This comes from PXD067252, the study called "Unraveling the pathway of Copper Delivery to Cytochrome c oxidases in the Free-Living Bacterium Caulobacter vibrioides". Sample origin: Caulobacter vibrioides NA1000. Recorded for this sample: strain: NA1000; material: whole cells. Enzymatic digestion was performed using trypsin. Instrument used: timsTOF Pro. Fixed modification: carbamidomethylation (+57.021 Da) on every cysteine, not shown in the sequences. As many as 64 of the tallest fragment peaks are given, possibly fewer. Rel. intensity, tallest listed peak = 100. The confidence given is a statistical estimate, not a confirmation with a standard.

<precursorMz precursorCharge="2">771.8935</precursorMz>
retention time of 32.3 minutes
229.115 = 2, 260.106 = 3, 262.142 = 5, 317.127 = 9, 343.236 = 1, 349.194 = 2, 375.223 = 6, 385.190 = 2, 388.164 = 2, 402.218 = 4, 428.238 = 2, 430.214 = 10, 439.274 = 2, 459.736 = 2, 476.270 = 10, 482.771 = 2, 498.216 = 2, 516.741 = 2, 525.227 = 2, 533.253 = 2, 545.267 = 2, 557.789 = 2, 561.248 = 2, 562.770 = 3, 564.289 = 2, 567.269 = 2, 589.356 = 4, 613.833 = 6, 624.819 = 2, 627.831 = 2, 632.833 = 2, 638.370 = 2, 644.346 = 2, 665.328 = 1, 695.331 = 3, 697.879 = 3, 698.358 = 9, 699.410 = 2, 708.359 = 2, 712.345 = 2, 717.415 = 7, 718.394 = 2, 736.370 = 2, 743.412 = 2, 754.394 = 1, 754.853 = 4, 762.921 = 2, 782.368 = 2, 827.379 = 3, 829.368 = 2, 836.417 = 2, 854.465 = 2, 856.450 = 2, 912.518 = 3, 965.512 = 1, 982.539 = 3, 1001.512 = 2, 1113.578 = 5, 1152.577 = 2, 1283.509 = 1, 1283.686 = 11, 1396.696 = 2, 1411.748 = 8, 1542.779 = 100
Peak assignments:
262.142 → y2+ +DK
375.223 → y3+ +L
476.270 → y4+ +T
589.356 → y5+ +L
717.415 → y7+ +GA
854.465 → y8+ +H
982.539 → y9+ +Q
1113.578 → y10+ +M
613.833 → y11++ +L
1283.686 → y12+ +G
1411.748 → y13+ +Q
260.106 → b2+ +MQ
317.127 → b3+ +G
430.214 → b4+ +L
561.248 → b5+ +M
1396.696 → b13+
699.410 → y7-H2O+
965.512 → y9-NH3+
482.771 → y9-H2O++
402.218 → a4+
1542.779 → precursor+
Candidate: MQGLMQHGALTLDK
Confidence: confident, 99%
Alternative assignments: -
Calculated monoisotopic mass: 1541.7694 Da | Share of listed intensity explained: 69% | Bond coverage: 12 of 13 | Species: Caulobacter vibrioides | Stretches of unproven order: G8-A9